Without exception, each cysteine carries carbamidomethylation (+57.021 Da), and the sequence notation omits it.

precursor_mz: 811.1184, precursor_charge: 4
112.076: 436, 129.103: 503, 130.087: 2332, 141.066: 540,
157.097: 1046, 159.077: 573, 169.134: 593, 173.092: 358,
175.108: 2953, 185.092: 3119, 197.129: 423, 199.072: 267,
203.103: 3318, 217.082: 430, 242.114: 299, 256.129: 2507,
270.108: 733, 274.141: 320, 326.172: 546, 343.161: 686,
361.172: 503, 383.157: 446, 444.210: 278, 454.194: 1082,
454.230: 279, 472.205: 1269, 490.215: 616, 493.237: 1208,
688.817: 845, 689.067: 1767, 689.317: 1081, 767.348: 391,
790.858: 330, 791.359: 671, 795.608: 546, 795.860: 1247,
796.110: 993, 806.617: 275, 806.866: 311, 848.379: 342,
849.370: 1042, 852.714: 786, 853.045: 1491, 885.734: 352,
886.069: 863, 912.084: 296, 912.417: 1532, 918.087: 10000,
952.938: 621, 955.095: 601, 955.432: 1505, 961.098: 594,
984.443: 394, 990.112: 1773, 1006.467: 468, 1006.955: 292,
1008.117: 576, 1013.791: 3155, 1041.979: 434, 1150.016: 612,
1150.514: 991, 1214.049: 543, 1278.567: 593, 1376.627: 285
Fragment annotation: y5 = 493.237 | y9 = 849.370 | y15^2+ = 790.858 | y16^2+ = 848.379 | y17^2+ = 912.417 | y19^2+ = 1006.467 | y20^2+ = 1041.979 | y22^2+ = 1150.016 | y23^2+ = 1214.049 | y24^2+ = 1278.567 | y24^3+ = 852.714 | y25^3+ = 885.734 | y26^2+ = 1376.627 | y26^3+ = 918.087 | y27^3+ = 961.098 | y28^3+ = 990.112 | y29^3+ = 1013.791 | b2 = 203.103 | b3 = 274.141 | b4 = 361.172 | b5 = 490.215 | b2-H2O = 185.092 | b3-H2O = 256.129 | b4-H2O = 343.161 | b5-H2O = 472.205 | a2 = 175.108 | parent-H2O^4+ = 806.617 | parent-NH3^4+ = 806.866 | AS-H2O internal = 141.066 | AS internal = 159.077 | PV-CO internal = 169.134 | TA internal = 173.092 | PV internal = 197.129 | SE-H2O internal = 199.072 | SE internal = 217.082 | GPS internal = 242.114 | EPV internal = 326.172 | VEQS internal = 444.210 | PVEQ internal = 454.230 | y24^3+ isotope = 853.045 | y25^3+ isotope = 886.069 | y22^2+ isotope = 1150.514
Shortlist:
  TTASEPVEQSEATSKDCSRLTNGPSN[+0.9840]GSSSR (0.85)
  TTASEPVEQSEATSKDCSRLTN[+0.9840]GPSNGSSSR (0.15)
Same sequence; the site is what is uncertain.
PTMs: deamidation on N26
Calculated mass: 3240.4437 Da
Precursor error: +0.3 ppm
Bonds covered: 15 of 30
Protein's organism: Homo sapiens
Measured neutral mass: 3240.444 Da

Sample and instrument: The material is from Homo sapiens. Conditions of this sample: strain: K562; material: nuclear fraction; extract: total protein; method: nanoLC-MS/MS Q Exactive Plus, data-dependent. Proteolysis was carried out with trypsin. The data were collected using HCD fragmentation.